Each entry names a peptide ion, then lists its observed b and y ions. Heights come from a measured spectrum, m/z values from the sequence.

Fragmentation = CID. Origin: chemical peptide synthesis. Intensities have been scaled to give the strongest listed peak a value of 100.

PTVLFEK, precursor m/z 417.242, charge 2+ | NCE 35
147.113 : 7 "y1", 199.108 : 24 "b2", 276.155 : 5 "y2"
298.176 : 10 "b3", 368.716 : 5 "y6^2", 411.260 : 5 "b4"
423.224 : 5 "y3", 536.308 : 34 "y4", 558.329 : 5 "b5"
635.376 : 100 "y5", 687.371 : 7 "b6", 736.424 : 53 "y6"

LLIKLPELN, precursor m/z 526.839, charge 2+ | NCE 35
227.175 : 37 "b2", 246.145 : 4 "y2", 340.259 : 10 "b3"
404.271 : 1 "b7^2", 413.755 : 6 "y7^2", 460.813 : 10 "b8^2"
468.354 : 7 "b4", 470.297 : 3 "y8^2", 472.240 : 21 "y4"
581.438 : 18 "b5", 585.324 : 12 "y5", 678.491 : 2 "b6"
713.419 : 22 "y6", 807.534 : 11 "b7", 826.503 : 100 "y7"
920.618 : 29 "b8", 939.587 : 2 "y8"

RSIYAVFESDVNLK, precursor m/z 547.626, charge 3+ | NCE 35
244.140 : 1 "b2", 260.197 : 4 "y2", 296.166 : 2 "b5^2"
338.187 : 2 "y6^2", 345.700 : 23 "b6^2", 357.224 : 3 "b3"
374.240 : 13 "y3", 402.709 : 10 "y7^2", 419.235 : 25 "b7^2"
473.308 : 14 "y4", 476.243 : 89 "y8^2", 483.756 : 61 "b8^2"
520.288 : 8 "b4", 525.777 : 9 "y9^2", 527.272 : 27 "b9^2"
561.295 : 2 "y10^2", 584.785 : 13 "b10^2", 588.335 : 22 "y5"
591.325 : 38 "b5", 634.320 : 26 "b11^2", 642.827 : 1 "y11^2"
675.367 : 60 "y6", 690.393 : 100 "b6", 691.341 : 78 "b12^2"
742.885 : 2 "y13^2", 747.883 : 24 "b13^2", 804.410 : 35 "y7"
837.462 : 13 "b7", 951.478 : 20 "y8", 966.504 : 3 "b8"